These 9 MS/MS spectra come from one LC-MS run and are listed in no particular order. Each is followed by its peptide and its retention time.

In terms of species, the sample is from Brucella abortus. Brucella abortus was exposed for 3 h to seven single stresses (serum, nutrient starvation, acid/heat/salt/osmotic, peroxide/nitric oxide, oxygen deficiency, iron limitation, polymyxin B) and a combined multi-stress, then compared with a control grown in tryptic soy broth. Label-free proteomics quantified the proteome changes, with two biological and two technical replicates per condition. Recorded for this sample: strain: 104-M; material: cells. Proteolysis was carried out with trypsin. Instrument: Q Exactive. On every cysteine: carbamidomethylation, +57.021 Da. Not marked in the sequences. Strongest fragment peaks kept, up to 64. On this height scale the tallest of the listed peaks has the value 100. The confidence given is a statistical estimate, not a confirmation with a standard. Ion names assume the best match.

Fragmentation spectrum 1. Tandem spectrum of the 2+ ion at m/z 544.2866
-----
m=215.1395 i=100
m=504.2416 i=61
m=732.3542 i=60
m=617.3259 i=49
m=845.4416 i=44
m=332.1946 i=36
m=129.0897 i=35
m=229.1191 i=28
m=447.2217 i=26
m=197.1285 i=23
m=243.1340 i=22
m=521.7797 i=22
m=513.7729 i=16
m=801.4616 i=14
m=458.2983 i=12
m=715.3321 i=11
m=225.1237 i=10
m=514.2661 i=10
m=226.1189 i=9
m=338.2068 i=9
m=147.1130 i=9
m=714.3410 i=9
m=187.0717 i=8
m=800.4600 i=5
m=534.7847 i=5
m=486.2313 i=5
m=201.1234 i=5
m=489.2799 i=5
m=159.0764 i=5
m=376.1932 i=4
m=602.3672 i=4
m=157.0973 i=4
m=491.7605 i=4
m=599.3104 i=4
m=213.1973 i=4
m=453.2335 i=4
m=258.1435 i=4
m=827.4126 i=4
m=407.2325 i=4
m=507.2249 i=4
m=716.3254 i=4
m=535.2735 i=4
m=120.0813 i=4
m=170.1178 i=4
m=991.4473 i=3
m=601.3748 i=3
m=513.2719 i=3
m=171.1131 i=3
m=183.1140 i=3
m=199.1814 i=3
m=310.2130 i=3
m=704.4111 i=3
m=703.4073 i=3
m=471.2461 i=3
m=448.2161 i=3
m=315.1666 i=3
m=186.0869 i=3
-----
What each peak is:
y1 +K: 147.1130
y3 +GQ: 332.1946
y4 +N(deam): 447.2217
y5 +G: 504.2416
y6 +L: 617.3259
y7 +D: 732.3542
y8 +I: 845.4416
b2 +EI: 243.1340
b4 +ID: 471.2461
y2-NH3: 258.1435
y3-NH3: 315.1666
y7-H2O: 714.3410
y7-NH3: 715.3321
b2-H2O: 225.1237
b3-H2O: 338.2068
b4-H2O: 453.2335
a2: 215.1395
int. LG: 171.1131
int. GQ: 186.0869
int. ID-CO: 201.1234
int. ID: 229.1191
Candidate sequences:
#1 EIIDLGN(deam)GQK | near certain, 99%
RT (min): 40.5

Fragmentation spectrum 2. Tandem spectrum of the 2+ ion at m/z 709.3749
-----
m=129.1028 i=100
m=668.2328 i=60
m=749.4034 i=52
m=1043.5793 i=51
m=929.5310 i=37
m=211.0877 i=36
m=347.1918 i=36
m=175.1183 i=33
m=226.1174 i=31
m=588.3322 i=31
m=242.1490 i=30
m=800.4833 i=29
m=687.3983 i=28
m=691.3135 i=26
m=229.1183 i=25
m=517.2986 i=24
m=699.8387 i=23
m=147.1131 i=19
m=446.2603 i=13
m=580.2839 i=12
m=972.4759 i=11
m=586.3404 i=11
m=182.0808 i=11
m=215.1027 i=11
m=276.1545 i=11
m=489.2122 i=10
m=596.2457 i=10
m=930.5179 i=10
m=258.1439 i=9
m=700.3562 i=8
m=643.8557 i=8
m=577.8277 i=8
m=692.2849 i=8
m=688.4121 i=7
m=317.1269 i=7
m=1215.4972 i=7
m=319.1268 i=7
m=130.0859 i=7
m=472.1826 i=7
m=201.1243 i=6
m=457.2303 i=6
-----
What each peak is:
y1 +K: 147.1131
y2 +E: 276.1545
y3 +A: 347.1918
y4 +V: 446.2603
y5 +A: 517.2986
y6 +A: 588.3322
y7 +V: 687.3983
y8 +L: 800.4833
y9 +E: 929.5310
y10 +N: 1043.5793
y11++ +K: 586.3404
y12++ +N(deam): 643.8557
b4: 489.2122
b9: 972.4759
y1-H2O: 129.1028
y1-NH3: 130.0859
y2-H2O: 258.1439
y11-NH3++: 577.8277
b4-NH3: 472.1826
parent-H2O++: 700.3562
int. VAA: 242.1490
Candidate sequences:
#1 MN(deam)KNELVAAVAEK | near certain, 98%
RT (min): 40.9

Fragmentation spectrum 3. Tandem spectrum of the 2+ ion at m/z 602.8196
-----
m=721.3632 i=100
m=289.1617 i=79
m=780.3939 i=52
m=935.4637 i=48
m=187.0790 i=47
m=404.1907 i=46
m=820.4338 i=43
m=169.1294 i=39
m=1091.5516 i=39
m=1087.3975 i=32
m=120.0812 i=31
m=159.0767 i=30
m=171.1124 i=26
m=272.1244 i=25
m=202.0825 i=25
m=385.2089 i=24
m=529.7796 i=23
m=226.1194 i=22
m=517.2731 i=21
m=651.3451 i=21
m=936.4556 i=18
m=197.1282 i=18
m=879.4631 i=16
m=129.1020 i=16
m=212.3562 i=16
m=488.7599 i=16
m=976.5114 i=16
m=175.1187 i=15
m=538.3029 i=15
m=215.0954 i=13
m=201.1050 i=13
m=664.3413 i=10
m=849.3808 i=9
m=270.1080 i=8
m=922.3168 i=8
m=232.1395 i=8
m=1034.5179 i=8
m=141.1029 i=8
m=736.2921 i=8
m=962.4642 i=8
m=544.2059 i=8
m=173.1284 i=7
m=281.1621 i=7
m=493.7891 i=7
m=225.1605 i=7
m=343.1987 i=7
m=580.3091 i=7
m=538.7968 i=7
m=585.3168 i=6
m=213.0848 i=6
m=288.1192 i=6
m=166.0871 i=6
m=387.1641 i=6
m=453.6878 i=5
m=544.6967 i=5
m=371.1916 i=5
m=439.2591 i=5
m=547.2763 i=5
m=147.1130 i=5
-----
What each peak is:
y1 +R: 175.1187
y2 +G: 232.1395
y3 +G: 289.1617
y4 +N(deam): 404.1907
y5 +I: 517.2731
y6 +F: 664.3413
y7 +G: 721.3632
y8 +V: 820.4338
y9 +D: 935.4637
y10 +V: 1034.5179
y11 +G: 1091.5516
b2 +IG: 171.1124
b4 +VD: 385.2089
y4-NH3: 387.1641
int. GVD: 272.1244
int. GVDV: 371.1916
imm F: 120.0812
Candidate sequences:
#1 IGVDVGFIN(deam)GGR | near certain, 99%
RT (min): 54.2

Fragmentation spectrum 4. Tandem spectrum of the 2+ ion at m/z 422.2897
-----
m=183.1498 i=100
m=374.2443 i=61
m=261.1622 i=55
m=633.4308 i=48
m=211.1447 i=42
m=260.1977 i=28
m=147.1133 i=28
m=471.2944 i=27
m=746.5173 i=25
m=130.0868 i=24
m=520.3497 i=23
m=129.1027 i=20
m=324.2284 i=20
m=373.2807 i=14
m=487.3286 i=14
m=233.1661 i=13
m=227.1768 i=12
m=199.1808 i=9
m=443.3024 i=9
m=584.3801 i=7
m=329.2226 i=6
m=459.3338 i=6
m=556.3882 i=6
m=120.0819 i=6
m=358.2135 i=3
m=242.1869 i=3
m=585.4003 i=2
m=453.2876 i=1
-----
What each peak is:
y1 +K: 147.1133
y2 +I: 260.1977
y3 +L: 373.2807
y4 +F: 520.3497
y5 +I: 633.4308
y6 +I: 746.5173
b2 +PI: 211.1447
b3 +I: 324.2284
b4 +F: 471.2944
b5 +L: 584.3801
y1-H2O: 129.1027
y1-NH3: 130.0868
y2-H2O: 242.1869
b4-H2O: 453.2876
a2: 183.1498
a4: 443.3024
a5: 556.3882
int. II-CO: 199.1808
int. II: 227.1768
int. IF-CO: 233.1661
int. IF: 261.1622
int. IIF: 374.2443
int. IIFL: 487.3286
imm F: 120.0819
Candidate sequences:
#1 PIIFLIK | near certain, 99%
RT (min): 63.4

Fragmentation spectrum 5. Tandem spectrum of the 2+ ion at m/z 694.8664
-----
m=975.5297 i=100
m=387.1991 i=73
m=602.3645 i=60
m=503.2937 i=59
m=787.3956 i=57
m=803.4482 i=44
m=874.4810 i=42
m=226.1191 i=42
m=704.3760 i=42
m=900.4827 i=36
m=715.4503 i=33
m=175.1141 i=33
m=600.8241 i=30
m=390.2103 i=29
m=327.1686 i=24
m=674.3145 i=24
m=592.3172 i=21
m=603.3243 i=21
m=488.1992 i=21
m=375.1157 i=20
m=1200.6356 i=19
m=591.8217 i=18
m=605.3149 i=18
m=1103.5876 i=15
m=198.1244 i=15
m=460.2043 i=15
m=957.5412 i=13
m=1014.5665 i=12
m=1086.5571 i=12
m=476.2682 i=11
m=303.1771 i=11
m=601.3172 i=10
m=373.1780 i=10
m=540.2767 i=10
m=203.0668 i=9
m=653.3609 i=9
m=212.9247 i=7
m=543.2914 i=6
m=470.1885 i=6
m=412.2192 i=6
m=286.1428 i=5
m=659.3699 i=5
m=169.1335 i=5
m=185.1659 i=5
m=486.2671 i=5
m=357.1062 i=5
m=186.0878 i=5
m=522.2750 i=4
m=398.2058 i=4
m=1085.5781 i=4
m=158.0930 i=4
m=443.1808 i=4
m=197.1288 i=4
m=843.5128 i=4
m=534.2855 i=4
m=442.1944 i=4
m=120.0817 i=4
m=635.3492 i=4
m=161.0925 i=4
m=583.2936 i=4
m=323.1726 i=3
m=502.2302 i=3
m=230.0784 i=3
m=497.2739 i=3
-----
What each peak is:
y4: 476.2682
y5 +E: 605.3149
y6 +V: 704.3760
y7 +V: 803.4482
y8 +A: 874.4810
y9 +T: 975.5297
y10 +Q: 1103.5876
y11 +P: 1200.6356
y11++: 600.8241
b3 +TSP: 286.1428
y1-NH3: 158.0930
y10-H2O: 1085.5781
y10-NH3: 1086.5571
y10-H2O++: 543.2914
y11-H2O++: 591.8217
y11-NH3++: 592.3172
a2: 161.0925
int. PQT: 327.1686
int. PQTA: 398.2058
int. PQTAV: 497.2739
Candidate sequences:
#1 TSPQTAVVEMAVR | near certain, 99%
RT (min): 47.8

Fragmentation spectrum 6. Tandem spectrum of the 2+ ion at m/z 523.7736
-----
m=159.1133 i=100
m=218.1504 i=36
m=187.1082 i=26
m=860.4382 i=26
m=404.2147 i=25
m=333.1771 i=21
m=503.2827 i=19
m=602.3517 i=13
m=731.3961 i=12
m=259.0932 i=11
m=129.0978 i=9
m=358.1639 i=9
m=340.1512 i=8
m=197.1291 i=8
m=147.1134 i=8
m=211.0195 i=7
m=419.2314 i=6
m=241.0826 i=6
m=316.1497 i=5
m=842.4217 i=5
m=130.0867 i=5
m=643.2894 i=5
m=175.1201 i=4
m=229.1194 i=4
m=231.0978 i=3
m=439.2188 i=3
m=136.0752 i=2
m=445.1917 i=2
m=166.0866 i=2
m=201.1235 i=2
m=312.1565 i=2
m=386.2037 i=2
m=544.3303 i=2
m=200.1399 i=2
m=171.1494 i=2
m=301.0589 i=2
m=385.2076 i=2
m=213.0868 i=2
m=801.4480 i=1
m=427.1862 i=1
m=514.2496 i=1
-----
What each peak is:
y1 +K: 147.1134
y2 +A: 218.1504
y3 +N(deam): 333.1771
y4 +A: 404.2147
y5 +V: 503.2827
y6 +V: 602.3517
y7 +E: 731.3961
y8 +E: 860.4382
b2 +SV: 187.1082
b3 +E: 316.1497
b4 +E: 445.1917
y1-NH3: 130.0867
y2-H2O: 200.1399
y2-NH3: 201.1235
y4-H2O: 386.2037
y8-H2O: 842.4217
b4-H2O: 427.1862
a2: 159.1133
int. VE: 229.1194
int. EE-CO: 231.0978
int. EE-H2O: 241.0826
int. EE: 259.0932
int. VEE-H2O: 340.1512
int. VEE: 358.1639
int. VVAN(deam): 385.2076
Candidate sequences:
#1 SVEEVVAN(deam)AK | near certain, 99%
RT (min): 24.5

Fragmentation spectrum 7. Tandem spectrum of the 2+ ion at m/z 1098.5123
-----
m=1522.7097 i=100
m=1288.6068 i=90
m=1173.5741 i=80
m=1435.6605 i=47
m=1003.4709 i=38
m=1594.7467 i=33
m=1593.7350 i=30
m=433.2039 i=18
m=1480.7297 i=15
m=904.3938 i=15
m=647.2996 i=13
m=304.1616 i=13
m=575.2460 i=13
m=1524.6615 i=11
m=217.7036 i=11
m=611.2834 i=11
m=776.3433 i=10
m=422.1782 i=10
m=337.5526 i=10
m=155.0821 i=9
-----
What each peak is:
y2 +ER: 304.1616
y3 +E: 433.2039
y5 +VD: 647.2996
y6 +E: 776.3433
y7 +Q: 904.3938
y8 +V: 1003.4709
y10 +GI: 1173.5741
y11 +N(deam): 1288.6068
y12 +F: 1435.6605
y13 +S: 1522.7097
y14 +A: 1593.7350
int. GP: 155.0821
y14 isotope: 1594.7467
Candidate sequences:
#1 VSDGPFASFN(deam)GIVQEVDEER | near certain, 99%
RT (min): 65.6

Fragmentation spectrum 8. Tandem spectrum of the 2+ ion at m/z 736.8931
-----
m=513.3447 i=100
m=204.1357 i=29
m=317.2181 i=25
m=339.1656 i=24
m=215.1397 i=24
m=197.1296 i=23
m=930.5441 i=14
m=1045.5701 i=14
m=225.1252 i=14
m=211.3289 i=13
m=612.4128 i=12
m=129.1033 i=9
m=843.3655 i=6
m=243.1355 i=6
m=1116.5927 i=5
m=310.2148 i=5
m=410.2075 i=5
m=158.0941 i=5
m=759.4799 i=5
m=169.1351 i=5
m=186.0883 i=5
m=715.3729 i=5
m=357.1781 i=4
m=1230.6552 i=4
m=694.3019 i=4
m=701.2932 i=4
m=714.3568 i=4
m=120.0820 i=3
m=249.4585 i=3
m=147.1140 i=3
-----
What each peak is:
y1 +K: 147.1140
y2 +G: 204.1357
y3 +I: 317.2181
y5 +PV: 513.3447
y6 +V: 612.4128
y7 +F: 759.4799
y9 +GN: 930.5441
y10 +N(deam): 1045.5701
y12 +NA: 1230.6552
b2 +EL: 243.1355
b3 +N: 357.1781
y1-H2O: 129.1033
b2-H2O: 225.1252
b3-H2O: 339.1656
b4-H2O: 410.2075
b8-H2O: 843.3655
a2: 215.1397
int. NA-CO: 158.0941
int. VP-CO: 169.1351
int. NA: 186.0883
int. VP: 197.1296
int. PVI: 310.2148
imm F: 120.0820
Candidate sequences:
#1 ELNAN(deam)GNFVPVIGK | near certain, 99%
RT (min): 53.9

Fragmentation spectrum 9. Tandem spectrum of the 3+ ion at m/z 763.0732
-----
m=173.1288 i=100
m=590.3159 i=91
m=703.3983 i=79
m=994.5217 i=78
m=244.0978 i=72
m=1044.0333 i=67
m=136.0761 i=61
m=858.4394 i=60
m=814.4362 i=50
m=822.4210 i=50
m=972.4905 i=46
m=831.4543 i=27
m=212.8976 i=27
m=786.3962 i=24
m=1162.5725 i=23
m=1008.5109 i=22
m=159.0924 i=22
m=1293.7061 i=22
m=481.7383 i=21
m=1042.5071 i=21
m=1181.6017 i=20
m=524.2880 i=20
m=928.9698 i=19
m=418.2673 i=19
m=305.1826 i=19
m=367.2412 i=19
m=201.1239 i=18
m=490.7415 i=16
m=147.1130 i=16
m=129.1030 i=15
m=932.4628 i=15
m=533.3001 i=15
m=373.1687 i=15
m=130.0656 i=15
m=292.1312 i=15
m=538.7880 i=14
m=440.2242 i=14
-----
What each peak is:
y1 +K: 147.1130
y3 +SA: 305.1826
y4 +I: 418.2673
y6 +GD: 590.3159
y7 +L: 703.3983
y8 +Q: 831.4543
y9 +Y: 994.5217
y19++: 1044.0333
b2 +SL: 201.1239
b9: 1008.5109
y1-H2O: 129.1030
y8-NH3: 814.4362
a2: 173.1288
int. YQ: 292.1312
imm Y: 136.0761
Candidate sequences:
#1 SLPLRPDNDATLYQLGDISAK | near certain, 99%
RT (min): 57.9